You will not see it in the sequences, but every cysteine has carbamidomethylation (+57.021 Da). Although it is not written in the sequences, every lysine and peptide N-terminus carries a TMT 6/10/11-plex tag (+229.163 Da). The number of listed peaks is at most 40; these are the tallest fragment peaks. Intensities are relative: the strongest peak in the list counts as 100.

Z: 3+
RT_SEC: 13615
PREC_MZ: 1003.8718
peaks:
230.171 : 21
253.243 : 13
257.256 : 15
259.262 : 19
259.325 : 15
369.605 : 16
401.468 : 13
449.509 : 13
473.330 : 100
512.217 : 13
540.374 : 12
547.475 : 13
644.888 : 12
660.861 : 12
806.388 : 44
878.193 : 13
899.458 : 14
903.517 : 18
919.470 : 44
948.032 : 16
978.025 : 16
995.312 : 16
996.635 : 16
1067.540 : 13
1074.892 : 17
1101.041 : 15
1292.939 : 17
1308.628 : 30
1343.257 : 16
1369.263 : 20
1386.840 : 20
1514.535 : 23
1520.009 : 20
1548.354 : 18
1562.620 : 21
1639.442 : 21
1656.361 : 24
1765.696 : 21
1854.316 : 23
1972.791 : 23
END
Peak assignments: 473.330 = y2 +PK, 806.388 = b5, 919.470 = b6 +L, 1308.628 = b9 +FNQ, 230.171 = cleaved tag
Proposed peptides:
1. DQFEGLFNQPVESALQYLIDPK (low, 60%)
Precursor neutral mass: 3008.594 Da

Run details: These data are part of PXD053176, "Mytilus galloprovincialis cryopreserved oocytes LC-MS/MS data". This sample is of Mytilus galloprovincialis origin. Sample details: material: oocytes; multiplexed conditions: seawater control, DMSO 1.5 M, ethylene glycol 1.5 M, each cryoprotectant with flash freezing or monitored slow freezing; fraction: 5. Proteins were subjected to digestion with trypsin. Instrument: LTQ Orbitrap Elite.